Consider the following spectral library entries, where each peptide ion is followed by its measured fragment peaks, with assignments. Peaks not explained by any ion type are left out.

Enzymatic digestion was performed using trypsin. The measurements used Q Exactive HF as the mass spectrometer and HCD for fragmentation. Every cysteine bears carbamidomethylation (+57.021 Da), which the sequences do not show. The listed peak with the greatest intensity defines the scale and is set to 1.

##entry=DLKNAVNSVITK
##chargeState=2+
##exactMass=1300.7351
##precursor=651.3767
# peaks
129.102|1.00 (y1-H2O)
130.086|0.09 (y1-NH3)
147.113|0.21 (y1)
201.123|0.24 (a2)
229.117|0.04 (b2)
230.150|0.04 (y2-H2O)
248.159|0.32 (y2)
285.155|0.03 (int NAV)
301.151|0.04 (int VNS)
339.201|0.04 (b3-H2O)
361.243|0.11 (y3)
453.245|0.04 (b4-H2O)
454.229|0.03 (b4-NH3)
471.254|0.10 (b4)
528.809|0.04 (y10-NH3(2+))
537.320|0.37 (y10(2+))
542.293|0.05 (b5)
593.865|0.21 (y11(2+))
642.373|0.05 (p-H2O(2+))
642.858|0.14 (p-NH3(2+))
661.388|0.12 (y6)
760.454|0.18 (y7)
831.494|0.19 (y8)
941.499|0.04 (b9)
945.535|0.48 (y9)
$$$$
Confidence: 99%